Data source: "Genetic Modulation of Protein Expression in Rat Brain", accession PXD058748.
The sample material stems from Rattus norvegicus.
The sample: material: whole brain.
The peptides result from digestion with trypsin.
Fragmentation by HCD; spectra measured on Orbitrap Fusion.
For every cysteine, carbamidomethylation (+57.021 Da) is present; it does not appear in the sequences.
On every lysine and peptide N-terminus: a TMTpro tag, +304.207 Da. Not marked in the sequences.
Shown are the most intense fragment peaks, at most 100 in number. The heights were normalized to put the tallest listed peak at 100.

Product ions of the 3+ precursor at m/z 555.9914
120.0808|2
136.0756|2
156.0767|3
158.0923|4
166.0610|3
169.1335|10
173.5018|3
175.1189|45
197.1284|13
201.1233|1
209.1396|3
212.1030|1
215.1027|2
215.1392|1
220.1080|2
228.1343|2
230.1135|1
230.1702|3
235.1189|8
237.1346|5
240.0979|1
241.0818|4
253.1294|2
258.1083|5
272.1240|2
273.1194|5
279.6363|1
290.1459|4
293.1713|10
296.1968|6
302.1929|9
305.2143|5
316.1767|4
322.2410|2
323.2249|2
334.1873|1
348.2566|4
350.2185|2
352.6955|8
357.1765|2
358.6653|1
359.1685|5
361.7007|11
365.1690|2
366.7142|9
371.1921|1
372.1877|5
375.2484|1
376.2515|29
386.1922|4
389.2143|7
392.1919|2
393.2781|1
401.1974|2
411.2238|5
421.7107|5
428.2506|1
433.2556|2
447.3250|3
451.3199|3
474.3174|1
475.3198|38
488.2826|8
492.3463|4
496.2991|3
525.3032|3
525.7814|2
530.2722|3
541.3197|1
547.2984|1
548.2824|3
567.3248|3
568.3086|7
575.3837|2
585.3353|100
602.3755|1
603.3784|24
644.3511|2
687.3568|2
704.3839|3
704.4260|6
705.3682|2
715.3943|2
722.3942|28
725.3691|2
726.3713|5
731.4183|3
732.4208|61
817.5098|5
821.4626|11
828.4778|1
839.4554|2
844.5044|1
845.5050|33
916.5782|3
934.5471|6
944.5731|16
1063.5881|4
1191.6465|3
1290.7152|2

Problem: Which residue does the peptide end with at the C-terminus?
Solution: R = arginine.

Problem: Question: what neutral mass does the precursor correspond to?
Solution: First m/z − 1.00728, then × 3: 1664.952 Da.

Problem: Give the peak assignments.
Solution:
y1-NH3+: 158.0923
internal PV-CO: 169.1335
y1+: 175.1189
internal PV: 197.1284
internal VH-CO: 209.1396
internal VD: 215.1027
internal VQ: 228.1343
internal QE-CO: 230.1135
internal HP: 235.1189
internal VH: 237.1346
internal QE-H2O: 240.0979
internal QE: 258.1083
y2-NH3+: 273.1194
y2+: 290.1459
y5++: 293.1713
internal PVV: 296.1968
tag ion: 305.2143
internal VHP: 334.1873
a1+: 348.2566
internal LVH: 350.2185
y6-H2O++: 352.6955
internal VQE: 357.1765
y6++: 361.7007
internal QEL: 371.1921
y3-NH3+: 372.1877
b1+: 376.2515
y3+: 389.2143
internal PVVD: 411.2238
internal VHPV: 433.2556
a2+: 447.3250
b2+: 475.3198
y4+: 488.2826
b7++: 541.3197
y5-H2O+: 567.3248
y5-NH3+: 568.3086
a3+: 575.3837
y5+: 585.3353
b3+: 603.3784
y6-H2O+: 704.3839
a4+: 704.4260
y6-NH3+: 705.3682
b4-NH3+: 715.3943
y6+: 722.3942
b4+: 732.4208
a5+: 817.5098
y7+: 821.4626
b5-NH3+: 828.4778
b5+: 845.5050
a6+: 916.5782
y8+: 934.5471
b6+: 944.5731
y9+: 1063.5881
y10+: 1191.6465
y11+: 1290.7152

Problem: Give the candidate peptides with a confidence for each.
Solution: AVQELVHPVVDR
Conf.: near certain, 99%
Other contenders: none found

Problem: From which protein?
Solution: CCR4-NOT transcription complex, subunit 1 (Cnot1, G3V7M0), residues 1400 to 1411.

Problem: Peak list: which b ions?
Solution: b1, b2, b3, b4, b5, b6 and b7.

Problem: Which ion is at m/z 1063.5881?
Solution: The annotation at m/z 1063.5881 is y9+, which stands for the last 9 residues (ELVHPVVDR), charge 1+.